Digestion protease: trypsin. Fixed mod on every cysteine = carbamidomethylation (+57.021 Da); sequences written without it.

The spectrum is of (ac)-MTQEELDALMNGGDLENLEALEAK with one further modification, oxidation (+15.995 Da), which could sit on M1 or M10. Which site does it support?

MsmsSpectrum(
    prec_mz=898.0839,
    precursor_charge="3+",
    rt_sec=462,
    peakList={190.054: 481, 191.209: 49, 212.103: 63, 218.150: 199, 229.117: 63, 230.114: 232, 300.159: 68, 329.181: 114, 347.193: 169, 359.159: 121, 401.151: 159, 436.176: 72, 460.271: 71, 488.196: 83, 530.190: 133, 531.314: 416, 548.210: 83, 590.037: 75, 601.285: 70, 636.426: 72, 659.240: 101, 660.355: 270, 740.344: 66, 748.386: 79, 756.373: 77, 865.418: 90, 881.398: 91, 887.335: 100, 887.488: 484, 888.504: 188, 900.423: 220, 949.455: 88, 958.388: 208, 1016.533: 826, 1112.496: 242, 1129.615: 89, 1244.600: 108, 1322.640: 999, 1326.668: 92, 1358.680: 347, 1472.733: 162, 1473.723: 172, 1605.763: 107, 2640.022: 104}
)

The answer is M1, corresponding to (ac)-M(ox)TQEELDALMNGGDLENLEALEAK. ion(s): b1 at 190.054 and b4 at 548.210 | fits: M1 | does not fit: M10.

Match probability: 0.99
Peak identities: 190.05 [b1], 212.10 [int TQ-H2O], 218.15 [y2], 229.12 [int LD], 230.11 [int TQ], 300.16 [int LDA], 329.18 [y3-H2O], 347.19 [y3], 359.16 [int TQE], 401.15 [b3-H2O], 460.27 [y4], 488.20 [int TQEE], 530.19 [b4-H2O], 531.31 [y5], 548.21 [b4], 659.24 [b5-H2O], 660.36 [y6], 887.34 [b7-H2O], 887.49 [y8], 958.39 [b8-H2O], 1016.53 [y9], 1129.62 [y10], 1358.68 [y13], 1472.73 [y14]